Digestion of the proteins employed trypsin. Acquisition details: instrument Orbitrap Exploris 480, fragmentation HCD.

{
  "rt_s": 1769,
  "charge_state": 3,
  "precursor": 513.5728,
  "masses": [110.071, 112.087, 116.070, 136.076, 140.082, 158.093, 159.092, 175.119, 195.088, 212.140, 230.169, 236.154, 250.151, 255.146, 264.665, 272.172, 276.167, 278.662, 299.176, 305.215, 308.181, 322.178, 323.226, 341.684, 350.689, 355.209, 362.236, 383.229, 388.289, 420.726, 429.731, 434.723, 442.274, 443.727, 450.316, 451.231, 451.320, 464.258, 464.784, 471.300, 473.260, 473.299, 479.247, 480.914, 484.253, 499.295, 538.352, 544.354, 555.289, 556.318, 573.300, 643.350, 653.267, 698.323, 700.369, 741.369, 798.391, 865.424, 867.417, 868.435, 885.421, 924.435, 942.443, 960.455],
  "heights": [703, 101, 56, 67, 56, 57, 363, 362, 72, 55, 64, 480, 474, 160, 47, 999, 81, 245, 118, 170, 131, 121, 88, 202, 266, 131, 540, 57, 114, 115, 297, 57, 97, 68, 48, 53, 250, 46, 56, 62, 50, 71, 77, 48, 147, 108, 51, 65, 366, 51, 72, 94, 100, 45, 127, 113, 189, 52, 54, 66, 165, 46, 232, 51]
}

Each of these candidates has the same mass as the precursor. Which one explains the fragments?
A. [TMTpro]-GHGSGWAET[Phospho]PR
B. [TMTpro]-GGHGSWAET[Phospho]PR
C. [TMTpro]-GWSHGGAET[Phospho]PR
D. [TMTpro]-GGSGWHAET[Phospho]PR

[TMTpro]-GHGSGWAET[Phospho]PR (A).

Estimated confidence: very strong
Fragment assignments: 272.172 (y2), 110.071 (H immonium), 362.236 (b1), 250.151 (b2^2), 555.289 (y5-98), 159.092 (W immonium), 175.119 (y1), 350.689 (b5^2), 278.662 (b3^2), 942.443 (y9-98), 341.684 (b5-18^2), 798.391 (y7-98), 305.215 (whole tag), 885.421 (y8-98), 255.146 (y2-17), 484.253 (y4-98), 355.209 (y3-98), 700.369 (b5), 322.178 (b4^2), 741.369 (y6-98), 499.295 (b2), 112.087 (R-17 immonium), 653.267 (y5), 643.350 (b4), 479.247 (b7^2), 195.088 (internal-HG), 443.727 (b6^2), 868.435 (b6-18), 471.300 (a2), 158.093 (y1-17), 434.723 (b6-18^2), 556.318 (b3), 480.914 (parent-98^3)